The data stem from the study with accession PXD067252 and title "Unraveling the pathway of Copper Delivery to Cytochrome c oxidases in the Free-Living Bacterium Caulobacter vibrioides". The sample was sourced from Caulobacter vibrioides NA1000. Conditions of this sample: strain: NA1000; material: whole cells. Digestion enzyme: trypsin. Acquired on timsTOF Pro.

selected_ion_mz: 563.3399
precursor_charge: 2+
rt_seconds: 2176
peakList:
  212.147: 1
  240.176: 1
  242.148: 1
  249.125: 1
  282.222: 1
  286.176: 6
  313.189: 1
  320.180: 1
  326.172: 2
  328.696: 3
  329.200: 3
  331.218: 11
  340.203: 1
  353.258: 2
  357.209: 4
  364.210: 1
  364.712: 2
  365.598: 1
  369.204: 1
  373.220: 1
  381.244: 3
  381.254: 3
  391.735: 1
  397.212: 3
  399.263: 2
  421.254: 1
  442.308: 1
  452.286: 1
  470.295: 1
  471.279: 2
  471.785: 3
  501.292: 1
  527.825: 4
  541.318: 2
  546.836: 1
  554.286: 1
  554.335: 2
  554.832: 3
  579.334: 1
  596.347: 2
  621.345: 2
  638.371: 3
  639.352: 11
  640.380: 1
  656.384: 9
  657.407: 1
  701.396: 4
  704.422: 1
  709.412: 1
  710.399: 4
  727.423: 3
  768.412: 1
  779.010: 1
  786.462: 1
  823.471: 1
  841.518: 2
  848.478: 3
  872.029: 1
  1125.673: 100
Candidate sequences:
* ALTLAPIDRR	very high
Formula: C49H88N16O14; Share of listed intensity explained: 75%; Cleavages seen: 6 of 9; Protein: Xaa-pro aminopeptidase (CCNA_01593, A0A0H3C8H0); Protein positions: 549-558; Organism: Caulobacter vibrioides; Neutral mass: 1124.665 Da; Cleavage: one end was not made by the enzyme; Stretches of unproven order: P6-D8
Fragment ions: 286.176 [b3], 320.180 [y5-17^2+], 326.172 [int PID], 328.696 [y5^2+], 331.218 [y2], 364.210 [y6^2+], 381.254 [b4-18], 399.263 [b4], 452.286 [b5-18], 470.295 [b5], 471.279 [y8^2+], 471.785 [y8^2+ isotope], 527.825 [y9^2+], 541.318 [y4-18], 554.335 [parent-18^2+], 554.832 [parent-17^2+], 638.371 [y5-18], 639.352 [y5-17], 656.384 [y5], 709.412 [y6-18], 710.399 [y6-17], 727.423 [y6], 823.471 [y7-17], 1125.673 [parent]